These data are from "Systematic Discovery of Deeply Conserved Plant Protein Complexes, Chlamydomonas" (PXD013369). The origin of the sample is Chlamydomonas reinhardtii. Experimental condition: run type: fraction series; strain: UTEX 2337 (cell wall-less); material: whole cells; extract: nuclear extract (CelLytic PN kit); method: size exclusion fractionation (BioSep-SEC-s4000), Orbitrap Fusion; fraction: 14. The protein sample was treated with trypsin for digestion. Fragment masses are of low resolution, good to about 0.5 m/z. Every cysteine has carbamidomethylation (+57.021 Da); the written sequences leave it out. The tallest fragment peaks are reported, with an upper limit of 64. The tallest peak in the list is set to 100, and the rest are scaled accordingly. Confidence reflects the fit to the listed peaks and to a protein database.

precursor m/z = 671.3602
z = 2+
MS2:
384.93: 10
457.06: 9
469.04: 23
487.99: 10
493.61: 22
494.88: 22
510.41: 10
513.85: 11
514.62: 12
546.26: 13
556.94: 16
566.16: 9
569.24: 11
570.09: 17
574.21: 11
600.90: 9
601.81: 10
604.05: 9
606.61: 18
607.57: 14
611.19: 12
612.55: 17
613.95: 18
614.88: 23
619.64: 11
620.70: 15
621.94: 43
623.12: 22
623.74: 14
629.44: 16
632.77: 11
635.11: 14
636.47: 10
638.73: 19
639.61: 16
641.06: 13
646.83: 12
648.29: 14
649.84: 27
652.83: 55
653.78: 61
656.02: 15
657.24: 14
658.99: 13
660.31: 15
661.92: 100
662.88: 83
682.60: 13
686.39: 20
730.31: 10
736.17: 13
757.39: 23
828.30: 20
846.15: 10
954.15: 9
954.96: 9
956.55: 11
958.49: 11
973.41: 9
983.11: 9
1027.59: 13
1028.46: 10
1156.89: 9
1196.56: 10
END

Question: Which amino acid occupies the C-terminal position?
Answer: The residue is lysine (K).

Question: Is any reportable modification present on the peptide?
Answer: No, none.

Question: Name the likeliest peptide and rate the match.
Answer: TNVAQAAANEKPK - confident, 98%

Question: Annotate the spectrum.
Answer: 656.02 [b(7)], 661.92 [prec-H2O^2+], 686.39 [y(6)], 757.39 [y(7)], 828.30 [y(8)], 956.55 [y(9)], 1027.59 [y(10)], 1028.46 [y(10) M+1]